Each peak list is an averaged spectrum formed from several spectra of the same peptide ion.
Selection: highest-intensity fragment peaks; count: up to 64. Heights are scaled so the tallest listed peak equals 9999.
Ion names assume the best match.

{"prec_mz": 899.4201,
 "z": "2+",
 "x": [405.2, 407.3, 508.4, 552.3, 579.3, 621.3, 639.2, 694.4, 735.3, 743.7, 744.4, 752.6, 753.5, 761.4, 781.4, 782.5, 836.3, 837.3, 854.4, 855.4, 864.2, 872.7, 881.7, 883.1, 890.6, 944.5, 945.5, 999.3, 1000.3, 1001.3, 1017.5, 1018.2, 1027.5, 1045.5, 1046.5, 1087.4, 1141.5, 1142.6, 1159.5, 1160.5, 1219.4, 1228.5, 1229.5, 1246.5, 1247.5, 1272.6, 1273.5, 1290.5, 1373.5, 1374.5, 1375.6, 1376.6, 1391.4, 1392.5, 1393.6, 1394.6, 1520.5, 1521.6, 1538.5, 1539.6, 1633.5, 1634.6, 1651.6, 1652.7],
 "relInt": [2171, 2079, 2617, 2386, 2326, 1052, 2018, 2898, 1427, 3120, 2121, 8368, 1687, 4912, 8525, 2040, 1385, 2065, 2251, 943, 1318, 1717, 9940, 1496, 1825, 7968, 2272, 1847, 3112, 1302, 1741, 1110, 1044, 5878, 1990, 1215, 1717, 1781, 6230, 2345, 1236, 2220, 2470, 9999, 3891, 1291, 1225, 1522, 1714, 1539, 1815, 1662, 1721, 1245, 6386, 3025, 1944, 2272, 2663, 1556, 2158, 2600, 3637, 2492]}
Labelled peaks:
  405.2 b3
  407.3 y3
  508.4 y4
  552.3 b4
  579.3 y5
  621.3 b5-H2O
  639.2 b5
  694.4 y6
  735.3 b6-H2O
  761.4 y13^2
  781.4 y7
  782.5 y7 M+1
  836.3 b7-H2O
  837.3 b7-NH3
  854.4 b7
  855.4 b7 M+1
  890.6 precursor-H2O^2
  944.5 y8
  945.5 y8 M+1
  999.3 b8-H2O
  1017.5 b8
  1027.5 y9-H2O
  1045.5 y9
  1046.5 y9 M+1
  1087.4 b9-NH3
  1141.5 y10-H2O
  1159.5 y10
  1160.5 y10 M+1
  1219.4 b10
  1228.5 y11-H2O
  1229.5 y11-NH3
  1246.5 y11
  1247.5 y11 M+1
  1272.6 b11-H2O
  1290.5 b11
  1373.5 b12-H2O
  1375.6 y12-H2O
  1376.6 y12-H2O M+1
  1391.4 b12
  1392.5 b12 M+1
  1393.6 y12
  1394.6 y12 M+1
  1520.5 b13-H2O
  1521.6 y13 or b13-NH3
  1538.5 b13
  1539.6 b13 M+1
  1634.6 b14-NH3
  1651.6 b14
  1652.7 b14 M+1
Sequence: FEQFSNTYSDATFIK (firm, 99%)
Modified residues: none | Elemental formula: C83H116N18O27 | Calculated monoisotopic mass: 1796.8257 Da | Residues whose order the peaks leave open: F1-E2

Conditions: The material is from Schizosaccharomyces pombe. Fragmentation: CID. Fragments were measured at unit resolution, so match them within 0.5 m/z.